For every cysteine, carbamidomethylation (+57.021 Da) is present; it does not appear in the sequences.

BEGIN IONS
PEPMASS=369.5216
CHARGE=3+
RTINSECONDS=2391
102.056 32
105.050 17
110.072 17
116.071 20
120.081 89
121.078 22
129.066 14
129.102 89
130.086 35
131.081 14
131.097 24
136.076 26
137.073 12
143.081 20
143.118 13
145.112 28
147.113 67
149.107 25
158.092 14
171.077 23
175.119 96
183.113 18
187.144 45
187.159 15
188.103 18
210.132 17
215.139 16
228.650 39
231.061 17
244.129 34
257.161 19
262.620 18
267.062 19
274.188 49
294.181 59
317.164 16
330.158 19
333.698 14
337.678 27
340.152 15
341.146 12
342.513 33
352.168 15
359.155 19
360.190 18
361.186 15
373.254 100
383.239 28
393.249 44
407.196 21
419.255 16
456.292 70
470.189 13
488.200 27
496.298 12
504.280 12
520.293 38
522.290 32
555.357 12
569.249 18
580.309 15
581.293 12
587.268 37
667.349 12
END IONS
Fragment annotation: y1 +R 175.12; y2 +V 274.19; y3 +V 373.25; y4 +M[+15.9949] 520.29; b2 +KD 244.13; b3 +D 359.16; b4 +E 488.20; b5 +V 587.27; y1-NH3 158.09; y2-NH3 257.16; y4-CH4SO 456.29; b3-H2O 341.15; b3-H2O(2+) 171.08; b4-H2O 470.19; b5-H2O 569.25; imm(E) 102.06
Leading candidate: KDDEVM[+15.9949]VVR
Confidence in the match: very strong
Modified residues: oxidation on M6; Error: -0.7 ppm; Share of listed intensity explained: 33%; Observed mass: 1105.543 Da; Order not fixed by the main ion series: K1-D2

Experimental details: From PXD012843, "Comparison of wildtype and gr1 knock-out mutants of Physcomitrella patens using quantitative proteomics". Source organism: Physcomitrium patens. The study asks how loss of the plastid/mitochondrial glutathione reductase GR1 affects the moss proteome and redox balance. Wild-type background (redox sensor line) and gr1 knockout protonema were metabolically labelled with 15N and mixed, under low light or after 1 h of high light, with one label swap per light condition. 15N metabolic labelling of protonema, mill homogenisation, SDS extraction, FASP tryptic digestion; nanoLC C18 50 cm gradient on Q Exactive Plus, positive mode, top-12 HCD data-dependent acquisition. Conditions of this sample: material: protonema; treatment: low light; mixed genotypes: wild type background (plastid roGFP2 sensor line) and gr1 knockout. The digest was prepared with trypsin. The data were collected using HCD fragmentation.